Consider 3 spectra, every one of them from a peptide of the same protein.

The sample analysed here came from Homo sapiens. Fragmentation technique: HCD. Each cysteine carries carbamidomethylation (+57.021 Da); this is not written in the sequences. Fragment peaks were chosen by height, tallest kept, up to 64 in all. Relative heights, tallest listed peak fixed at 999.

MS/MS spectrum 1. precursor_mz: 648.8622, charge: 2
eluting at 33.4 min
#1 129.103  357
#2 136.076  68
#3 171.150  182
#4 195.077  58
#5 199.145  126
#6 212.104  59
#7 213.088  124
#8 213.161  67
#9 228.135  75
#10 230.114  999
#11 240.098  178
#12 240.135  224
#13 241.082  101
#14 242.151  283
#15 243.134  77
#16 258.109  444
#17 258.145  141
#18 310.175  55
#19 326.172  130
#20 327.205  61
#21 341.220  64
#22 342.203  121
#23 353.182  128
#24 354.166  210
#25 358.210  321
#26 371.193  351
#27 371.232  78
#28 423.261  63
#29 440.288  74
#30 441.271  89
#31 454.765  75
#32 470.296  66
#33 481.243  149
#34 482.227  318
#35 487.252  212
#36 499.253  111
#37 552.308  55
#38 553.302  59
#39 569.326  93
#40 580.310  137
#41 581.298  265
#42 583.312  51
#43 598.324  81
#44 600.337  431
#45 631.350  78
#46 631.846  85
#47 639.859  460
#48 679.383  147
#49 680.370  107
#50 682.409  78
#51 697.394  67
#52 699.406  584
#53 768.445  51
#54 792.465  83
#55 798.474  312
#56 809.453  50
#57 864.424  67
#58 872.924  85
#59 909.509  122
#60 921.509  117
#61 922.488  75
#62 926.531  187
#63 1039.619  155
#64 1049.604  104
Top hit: QEIQVVLEKPN
Certainty: firm
Explained peaks: internal VV-CO = 171.150; internal VV = 199.145; y2-H2O = 212.104; y2-NH3 = 213.088; internal VL = 213.161; internal QV = 228.135; y2 = 230.114; b2-H2O = 240.098; internal EK-H2O = 240.135; b2-NH3 = 241.082; internal IQ = 242.151; internal EI = 243.134; b2 = 258.109; internal EK = 258.145; internal QVV = 327.205; internal IQV = 341.220; internal VLE = 342.203; b3-H2O = 353.182; b3-NH3 = 354.166; y3 = 358.210; b3 = 371.193; internal LEK = 371.232; internal IQVV = 440.288; internal VVLE = 441.271; y8-H2O^2 = 454.765; internal VLEK = 470.296; b4-H2O = 481.243; b4-NH3 = 482.227; y4 = 487.252; b4 = 499.253; b5-H2O = 580.310; b5-NH3 = 581.298; y5-NH3 = 583.312; b5 = 598.324; y5 = 600.337; parent-H2O^2 = 639.859; b6-H2O = 679.383; b6 = 697.394; y6 = 699.406; b7-H2O = 792.465; y7 = 798.474; y8-NH3 = 909.509; b8-H2O = 921.509; b8-NH3 = 922.488; y8 = 926.531; y9 = 1039.619; b9-H2O = 1049.604

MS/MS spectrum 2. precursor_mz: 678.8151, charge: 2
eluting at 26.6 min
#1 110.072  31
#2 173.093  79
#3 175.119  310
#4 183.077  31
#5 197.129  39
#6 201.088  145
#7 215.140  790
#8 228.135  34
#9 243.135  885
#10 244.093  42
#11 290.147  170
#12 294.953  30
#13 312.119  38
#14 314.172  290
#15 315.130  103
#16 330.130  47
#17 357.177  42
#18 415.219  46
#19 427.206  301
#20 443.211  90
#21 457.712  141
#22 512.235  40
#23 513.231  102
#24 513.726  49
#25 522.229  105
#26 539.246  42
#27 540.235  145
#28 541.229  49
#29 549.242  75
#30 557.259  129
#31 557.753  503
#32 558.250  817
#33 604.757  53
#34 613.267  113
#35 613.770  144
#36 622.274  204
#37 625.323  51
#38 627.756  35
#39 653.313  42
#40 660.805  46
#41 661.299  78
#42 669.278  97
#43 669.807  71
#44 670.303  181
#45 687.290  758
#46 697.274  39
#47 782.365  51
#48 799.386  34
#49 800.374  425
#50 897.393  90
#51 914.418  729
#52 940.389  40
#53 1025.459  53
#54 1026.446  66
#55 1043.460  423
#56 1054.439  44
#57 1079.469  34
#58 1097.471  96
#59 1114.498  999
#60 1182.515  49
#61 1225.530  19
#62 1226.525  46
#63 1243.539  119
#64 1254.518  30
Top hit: LEAENLEMHDR
Certainty: firm
Explained peaks: imm H = 110.072; internal EA-CO = 173.093; y1 = 175.119; internal EA-H2O = 183.077; internal EA = 201.088; a2 = 215.140; internal NL = 228.135; b2 = 243.135; internal EN = 244.093; y2 = 290.147; internal EAE-H2O = 312.119; b3 = 314.172; internal AEN = 315.130; internal EAE = 330.130; internal ENL = 357.177; a4 = 415.219; y3 = 427.206; b4 = 443.211; y7^2 = 457.712; y8-H2O^2 = 513.231; y8^2 = 522.229; b5-H2O = 539.246; b5-NH3 = 540.235; y9-NH3^2 = 549.242; b5 = 557.259; y9^2 = 557.753; y4 = 558.250; y10-H2O^2 = 613.267; y10-H2O^2 iso1 = 613.770; y10^2 = 622.274; b6-NH3 = 653.313; y5-H2O = 669.278; parent-H2O^2 = 669.807; parent-NH3^2 = 670.303; y5 = 687.290; b7-NH3 = 782.365; b7 = 799.386; y6 = 800.374; y7-NH3 = 897.393; y7 = 914.418; y8-H2O = 1025.459; y8 = 1043.460; y9-NH3 = 1097.471; y9 = 1114.498; b10 = 1182.515; y10-H2O = 1225.530; y10 = 1243.539

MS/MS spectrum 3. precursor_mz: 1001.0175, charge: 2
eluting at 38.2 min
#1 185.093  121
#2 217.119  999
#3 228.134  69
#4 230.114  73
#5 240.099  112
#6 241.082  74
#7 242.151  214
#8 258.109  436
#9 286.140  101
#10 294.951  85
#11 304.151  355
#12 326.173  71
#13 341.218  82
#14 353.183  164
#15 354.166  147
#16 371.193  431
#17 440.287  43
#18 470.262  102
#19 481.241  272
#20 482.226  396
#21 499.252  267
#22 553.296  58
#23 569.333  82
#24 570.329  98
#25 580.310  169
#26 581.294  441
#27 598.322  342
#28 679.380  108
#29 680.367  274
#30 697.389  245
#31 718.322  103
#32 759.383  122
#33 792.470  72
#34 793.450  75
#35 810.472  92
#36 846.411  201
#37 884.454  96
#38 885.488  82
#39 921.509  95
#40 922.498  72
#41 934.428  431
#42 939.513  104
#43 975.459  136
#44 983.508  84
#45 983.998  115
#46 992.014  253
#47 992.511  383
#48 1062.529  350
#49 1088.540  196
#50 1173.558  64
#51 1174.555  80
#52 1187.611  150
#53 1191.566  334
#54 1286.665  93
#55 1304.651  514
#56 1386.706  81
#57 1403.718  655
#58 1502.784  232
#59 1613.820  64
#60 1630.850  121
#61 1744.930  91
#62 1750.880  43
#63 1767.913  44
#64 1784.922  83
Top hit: QEIQVVLEKPNGFSQSPT
Certainty: firm
Explained peaks: internal SP = 185.093; y2 = 217.119; internal QV = 228.134; a2 = 230.114; b2-H2O = 240.099; b2-NH3 = 241.082; internal IQ = 242.151; b2 = 258.109; y3-H2O = 286.140; y3 = 304.151; internal IQV = 341.218; b3-H2O = 353.183; b3-NH3 = 354.166; b3 = 371.193; internal IQVV = 440.287; internal EIQV = 470.262; b4-H2O = 481.241; b4-NH3 = 482.226; b4 = 499.252; a5 = 570.329; b5-H2O = 580.310; b5-NH3 = 581.294; b5 = 598.322; b6-H2O = 679.380; b6-NH3 = 680.367; b6 = 697.389; b7-H2O = 792.470; b7-NH3 = 793.450; b7 = 810.472; b16-NH3^2 = 884.454; b8-H2O = 921.509; b8-NH3 = 922.498; y9 = 934.428; b8 = 939.513; parent-H2O^2 = 992.014; parent-NH3^2 = 992.511; y10 = 1062.529; y11-H2O = 1173.558; y11-H2O iso1 = 1174.555; y11 = 1191.566; y12 = 1304.651; y13-NH3 = 1386.706; y13 = 1403.718; y14 = 1502.784; y15-NH3 = 1613.820; y15 = 1630.850; b16 = 1784.922

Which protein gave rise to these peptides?
Tuftelin (TUFT1, Q9NNX1).

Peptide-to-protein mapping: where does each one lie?
QEIQVVLEKPN (135-145), QEIQVVLEKPNGFSQSPT (135-152), LEAENLEMHDR (333-343).

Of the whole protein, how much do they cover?
Together they cover 29 out of 390 residues (7%).